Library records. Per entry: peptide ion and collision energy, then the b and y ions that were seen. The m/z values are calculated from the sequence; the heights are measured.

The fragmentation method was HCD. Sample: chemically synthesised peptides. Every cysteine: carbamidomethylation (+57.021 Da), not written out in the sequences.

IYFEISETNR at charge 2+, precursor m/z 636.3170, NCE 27
175.12	1	y1
277.15	47	b2
289.16	2	y2
360.19	1	y6²⁺
390.21	10	y3
424.22	9	b3
498.24	7	y8²⁺
519.25	9	y4
553.27	15	b4
579.77	3	y9²⁺
606.28	56	y5
666.35	2	b5
719.37	43	y6
848.41	39	y7
995.48	100	y8
1158.54	13	y9

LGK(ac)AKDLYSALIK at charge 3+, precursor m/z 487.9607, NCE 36
147.11	100	y1
171.11	21	b2
260.20	94	y2
328.19	14	b6²⁺
341.22	62	b3
373.28	32	y3
384.73	2	b7²⁺
412.26	18	b4
444.32	33	y4
509.78	1	b9²⁺
525.81	10	y9²⁺
531.35	96	y5
540.35	7	b5
545.30	5	b10²⁺
561.33	8	y10²⁺
646.38	14	y11²⁺
655.38	70	b6
674.90	68	y12²⁺
694.41	57	y6
768.46	33	b7
807.50	19	y7
922.52	43	y8
931.52	7	b8
1018.56	2	b9
1050.62	19	y9
1089.59	40	b10
1121.66	25	y10
1202.68	7	b11

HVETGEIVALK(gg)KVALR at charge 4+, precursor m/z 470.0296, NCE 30
175.12	5	y1
237.13	8	b2
288.20	3	y2
327.15	2	b6²⁺
359.24	9	y3
366.18	3	b3
371.25	6	y9³⁺
414.77	17	y6²⁺
433.22	1	b8²⁺
458.31	9	y4
467.22	6	b4
471.32	31	y7²⁺
506.83	100	y8²⁺
524.25	14	b5
556.37	72	y9²⁺
586.40	17	y5
612.91	15	y10²⁺
653.29	59	b6
677.43	2	y11²⁺
766.37	30	b7
828.54	8	y6
941.63	3	y7
1012.66	3	y8

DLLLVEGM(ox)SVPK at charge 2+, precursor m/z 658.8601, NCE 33
147.11	17	y1
229.12	100	b2
244.17	63	y2
342.20	88	b3
430.27	4	y4
431.72	2	y8²⁺
455.29	20	b4
488.26	2	y9²⁺
554.35	4	b5
577.30	2	y5
634.32	21	y6
683.40	1	b6
740.42	1	b7
763.37	35	y7
862.43	48	y8
975.52	25	y9
1088.60	4	y10